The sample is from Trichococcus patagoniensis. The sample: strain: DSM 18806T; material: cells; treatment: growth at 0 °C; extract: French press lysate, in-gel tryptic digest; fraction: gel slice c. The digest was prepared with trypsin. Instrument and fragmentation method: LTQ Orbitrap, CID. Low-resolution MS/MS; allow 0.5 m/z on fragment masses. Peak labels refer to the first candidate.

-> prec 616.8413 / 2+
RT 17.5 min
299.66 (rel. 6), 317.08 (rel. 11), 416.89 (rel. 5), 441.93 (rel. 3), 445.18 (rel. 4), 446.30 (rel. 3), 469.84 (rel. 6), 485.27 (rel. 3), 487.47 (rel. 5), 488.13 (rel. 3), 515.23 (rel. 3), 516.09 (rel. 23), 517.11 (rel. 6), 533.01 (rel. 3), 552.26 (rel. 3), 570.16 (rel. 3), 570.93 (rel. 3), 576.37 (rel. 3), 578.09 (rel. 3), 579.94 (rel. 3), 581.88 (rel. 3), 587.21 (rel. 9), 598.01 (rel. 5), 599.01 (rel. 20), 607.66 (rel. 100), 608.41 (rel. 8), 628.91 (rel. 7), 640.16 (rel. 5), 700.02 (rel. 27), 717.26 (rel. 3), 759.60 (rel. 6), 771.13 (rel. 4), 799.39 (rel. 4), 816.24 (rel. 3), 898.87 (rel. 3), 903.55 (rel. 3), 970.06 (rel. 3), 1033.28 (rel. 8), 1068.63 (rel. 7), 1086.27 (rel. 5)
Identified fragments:
y3	317.08
y4	445.18
y6	587.21
y8	799.39
y10	1033.28
b5	533.01
b7	717.26
y6-NH3	570.16
b4-NH3	416.89
b8-NH3	771.13
y5 or b5-NH3	516.09
y7 or b7-NH3	700.02
p-H2O(2+)	607.66
Top candidate: QASM[Oxidation]VLAAQAVK, probability 0.99
Elemental formula: C52H93N15O17S
Monoisotopic mass: 1231.6595 Da
Mass error: +7.0 ppm
Matched intensity: 61%
Backbone bonds with an ion: 7 of 11
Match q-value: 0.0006
Protein's organism: Trichococcus patagoniensis
Order not fixed by the main ion series: Q1-A2, S3-M4, A10-K12